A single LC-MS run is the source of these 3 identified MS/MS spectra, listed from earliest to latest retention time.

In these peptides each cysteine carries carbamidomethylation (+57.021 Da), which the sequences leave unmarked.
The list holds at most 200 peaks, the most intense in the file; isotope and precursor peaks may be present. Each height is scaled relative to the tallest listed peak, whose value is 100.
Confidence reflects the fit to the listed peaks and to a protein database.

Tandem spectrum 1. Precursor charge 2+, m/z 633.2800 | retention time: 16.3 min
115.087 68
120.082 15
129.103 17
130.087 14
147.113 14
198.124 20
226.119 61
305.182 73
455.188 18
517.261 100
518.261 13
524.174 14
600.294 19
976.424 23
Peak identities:
y5 517.261
y3 305.182
b2 226.119
a2 198.124
y6-CH4SO 600.294
b4 455.188
y1-H2O 129.103
imm(F) 120.082
y1-NH3 130.087
y1 147.113
y5+i 518.261
Match: PQNDFM[+15.9949]PDTGK - 0.99

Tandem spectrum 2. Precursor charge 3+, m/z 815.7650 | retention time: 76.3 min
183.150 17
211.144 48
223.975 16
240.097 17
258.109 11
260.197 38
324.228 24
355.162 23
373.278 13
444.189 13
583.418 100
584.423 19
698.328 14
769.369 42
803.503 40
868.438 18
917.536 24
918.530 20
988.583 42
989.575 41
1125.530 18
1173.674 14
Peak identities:
y5 583.418
PI internal 211.144
b8 769.369
y9 988.583
y7 803.503
y2 260.197
y8 917.536
PII internal 324.228
b4 355.162
y5+i 584.423
b9 868.438
b11 1125.530
PI-CO internal 183.150
EQ-H2O internal 240.097
b7 698.328
y11 1173.674
y3 373.278
EQ internal 258.109
Match: GPAETLEAVEQFGQANGYPIIIK - 0.99

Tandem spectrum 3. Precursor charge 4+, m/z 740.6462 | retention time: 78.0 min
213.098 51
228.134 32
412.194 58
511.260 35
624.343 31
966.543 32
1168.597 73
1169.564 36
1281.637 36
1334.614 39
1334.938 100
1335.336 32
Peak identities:
b21²⁺ 1168.597
y4 412.194
y2 213.098
b11 1281.637
y5 511.260
y9 966.543
b2 228.134
y6 624.343
Match: VQVEHTITEMITGVDIVQTQILVAQGH - 0.90

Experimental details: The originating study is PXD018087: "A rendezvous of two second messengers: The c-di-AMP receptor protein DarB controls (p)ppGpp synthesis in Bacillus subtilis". Sample origin: Bacillus subtilis subsp. subtilis str. 168. The study sought binding partners of the c-di-AMP receptor protein DarB in Bacillus subtilis. His-tagged DarB immobilised on a Ni-NTA column was incubated with B. subtilis crude extract, with an empty vector column as control. In vivo, Strep-tagged DarB or an empty vector was enriched from cells grown at low or high potassium, and co-eluting proteins were identified by LC-MS/MS of gel bands. Conditions of this sample: strain: 168; material: affinity pull-down eluate; extract: SDS-PAGE gel band, in-gel trypsin digest. Proteins were cut into peptides with trypsin. Precursor fragmentation: HCD.